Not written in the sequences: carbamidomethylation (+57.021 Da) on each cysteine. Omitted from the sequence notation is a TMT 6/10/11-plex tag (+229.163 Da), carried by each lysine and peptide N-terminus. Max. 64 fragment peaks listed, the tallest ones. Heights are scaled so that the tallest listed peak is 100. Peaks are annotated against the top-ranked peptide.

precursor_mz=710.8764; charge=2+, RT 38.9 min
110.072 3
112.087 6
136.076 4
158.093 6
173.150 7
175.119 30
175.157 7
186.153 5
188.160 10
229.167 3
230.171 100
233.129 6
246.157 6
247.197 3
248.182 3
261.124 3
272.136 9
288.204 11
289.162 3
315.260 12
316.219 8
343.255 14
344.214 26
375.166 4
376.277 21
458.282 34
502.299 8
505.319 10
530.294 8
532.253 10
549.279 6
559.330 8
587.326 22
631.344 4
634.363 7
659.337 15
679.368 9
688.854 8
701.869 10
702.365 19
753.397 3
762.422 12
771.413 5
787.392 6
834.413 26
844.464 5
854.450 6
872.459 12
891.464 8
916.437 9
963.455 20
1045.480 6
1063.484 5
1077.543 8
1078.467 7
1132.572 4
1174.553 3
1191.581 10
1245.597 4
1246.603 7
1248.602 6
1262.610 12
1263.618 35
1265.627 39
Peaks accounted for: 175.119 -> y1; 289.162 -> y2; 549.279 -> y4; 834.413 -> y7; 963.455 -> y8; 343.255 -> b1; 458.282 -> b2; 587.326 -> b3; 771.413 -> b5; 872.459 -> b6; 1132.572 -> b8; 158.093 -> y1-NH3; 272.136 -> y2-NH3; 532.253 -> y4-NH3; 753.397 -> b5-H2O; 854.450 -> b6-H2O; 315.260 -> a1; 559.330 -> a3; 844.464 -> a6; 701.869 -> parent-H2O(2+); 375.166 -> int. PYN; 112.087 -> R-NH3 immonium; 136.076 -> Y immonium; 230.171 -> cleaved tag
Interpretation: IDEPSTPYNR
Certainty: very likely, 90%
Alternative assignments: none found
Elemental formula: C59[13C]4H98N15[15N]O21
Theoretical neutral mass: 1419.7197 Da
Mass error: +13.0 ppm
Bond coverage: 7 of 9
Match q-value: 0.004
Observed mass: 1419.738 Da
Residues whose order the peaks leave open: P4-S5, P7-Y8

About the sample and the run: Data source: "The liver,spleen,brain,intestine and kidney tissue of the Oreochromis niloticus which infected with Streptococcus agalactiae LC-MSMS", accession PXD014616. Sampled organism(s): Oreochromis niloticus niloticus. Conditions of this sample: fraction: 5. Protein cleavage by trypsin. MS instrument: Q Exactive | fragmentation: HCD.